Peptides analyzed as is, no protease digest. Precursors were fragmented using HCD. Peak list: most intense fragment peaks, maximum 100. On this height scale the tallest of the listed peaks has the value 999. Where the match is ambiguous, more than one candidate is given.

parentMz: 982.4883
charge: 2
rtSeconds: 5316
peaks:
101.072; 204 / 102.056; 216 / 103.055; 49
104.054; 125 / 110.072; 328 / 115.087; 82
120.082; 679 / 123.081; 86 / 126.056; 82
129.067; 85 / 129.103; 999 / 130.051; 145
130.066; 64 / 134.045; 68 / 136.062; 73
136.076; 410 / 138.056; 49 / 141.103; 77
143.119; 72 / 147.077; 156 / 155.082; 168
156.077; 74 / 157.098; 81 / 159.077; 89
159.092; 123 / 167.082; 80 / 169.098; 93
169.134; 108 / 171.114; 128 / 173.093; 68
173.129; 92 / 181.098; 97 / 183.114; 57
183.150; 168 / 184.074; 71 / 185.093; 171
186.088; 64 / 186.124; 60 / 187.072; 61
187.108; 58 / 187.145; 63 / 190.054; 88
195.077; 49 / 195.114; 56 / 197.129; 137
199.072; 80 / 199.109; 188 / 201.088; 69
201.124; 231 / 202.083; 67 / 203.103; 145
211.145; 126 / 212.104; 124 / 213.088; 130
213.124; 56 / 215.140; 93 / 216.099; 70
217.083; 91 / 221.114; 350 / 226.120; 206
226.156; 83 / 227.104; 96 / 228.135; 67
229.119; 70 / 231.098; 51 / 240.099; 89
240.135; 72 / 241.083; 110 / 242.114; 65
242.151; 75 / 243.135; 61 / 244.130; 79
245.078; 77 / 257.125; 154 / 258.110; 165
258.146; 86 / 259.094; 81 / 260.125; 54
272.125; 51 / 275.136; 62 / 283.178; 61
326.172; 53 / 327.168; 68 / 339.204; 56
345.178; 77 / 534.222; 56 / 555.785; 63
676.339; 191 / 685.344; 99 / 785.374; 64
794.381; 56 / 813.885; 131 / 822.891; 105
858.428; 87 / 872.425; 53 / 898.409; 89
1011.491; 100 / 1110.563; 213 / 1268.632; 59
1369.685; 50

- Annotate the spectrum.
  * 221.114 = y2
* 199.109 = b2
* 534.222 = b5
* 898.409 = b8
* 1011.491 = b9
* 1110.563 = b10
* 555.785 = b10^2
* 1268.632 = b12
* 1369.685 = b13
* 685.344 = b13^2
* 794.381 = b15^2
* 822.891 = b16^2
* 872.425 = b17^2
* 102.056 = y1-18
* 203.103 = y2-18
* 181.098 = b2-18
* 676.339 = b13-18^2
* 785.374 = b15-18^2
* 813.885 = b16-18^2
* 171.114 = a2
* 226.120 = internal SGV-18
* 240.135 = internal VSA-18
* 242.114 = internal SAT-18
* 244.130 = internal SGV
* 258.146 = internal VSA
* 260.125 = internal SAT
* 345.178 = internal SGVT
* 104.054 = imm M
* 110.072 = imm H
* 136.076 = imm Y

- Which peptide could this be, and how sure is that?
  PTYGDLNHLVSATMSGVTT
Assignment confidence: fairly high

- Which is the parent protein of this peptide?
  Tubulin beta-3 chain (Tubb3, Q9ERD7), residues 220 to 238; number of other genes with the same peptide: 6.

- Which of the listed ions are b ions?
  b2, b5, b8, b9, b10, b12, b13, b15, b16 and b17.